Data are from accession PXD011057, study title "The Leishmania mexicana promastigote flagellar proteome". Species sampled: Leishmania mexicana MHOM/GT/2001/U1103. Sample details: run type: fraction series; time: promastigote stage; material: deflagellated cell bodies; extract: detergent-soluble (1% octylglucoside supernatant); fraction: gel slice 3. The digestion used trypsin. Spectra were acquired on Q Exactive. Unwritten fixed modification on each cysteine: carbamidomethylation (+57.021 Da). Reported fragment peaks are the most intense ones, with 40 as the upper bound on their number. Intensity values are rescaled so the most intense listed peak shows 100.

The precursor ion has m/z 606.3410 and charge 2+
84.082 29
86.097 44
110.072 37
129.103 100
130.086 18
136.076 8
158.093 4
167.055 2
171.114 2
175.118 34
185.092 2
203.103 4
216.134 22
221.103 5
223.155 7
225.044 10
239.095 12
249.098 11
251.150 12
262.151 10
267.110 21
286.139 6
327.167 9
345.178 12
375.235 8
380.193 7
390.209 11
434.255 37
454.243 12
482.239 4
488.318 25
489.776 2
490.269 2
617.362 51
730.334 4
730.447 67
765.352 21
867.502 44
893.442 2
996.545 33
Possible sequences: {"SKEHLEILSR": "99%"}
Monoisotopic mass: 1210.6670 Da
Error: +0.4 ppm
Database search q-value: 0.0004
Species: Leishmania mexicana
Observed mass: 1210.667 Da
Order taken from the database: S1-K2
Interpreted peaks:
84.082 29 Imm-K-NH3
86.097 44 Imm-L/I
110.072 37 Imm-H
129.103 100 ?
130.086 18 ?
136.076 8 ?
158.093 4 y1-NH3
167.055 2 ?
171.114 2 ?
175.118 34 y1
185.092 2 ?
203.103 4 ?
216.134 22 b2
221.103 5 ?
223.155 7 int(HL-CO)
225.044 10 ?
239.095 12 ?
249.098 11 int(EH-H2O)
251.150 12 int(HL)
262.151 10 y2
267.110 21 int(EH)
286.139 6 ?
327.167 9 b3-H2O
345.178 12 b3
375.235 8 y3
380.193 7 int(EHL)
390.209 11 ?
434.255 37 y7²⁺
454.243 12 a4
482.239 4 b4
488.318 25 y4
489.776 2 y8-H2O²⁺
490.269 2 y8-NH3²⁺
617.362 51 y5
730.334 4 ?
730.447 67 y6
765.352 21 ?
867.502 44 y7
893.442 2 ?
996.545 33 y8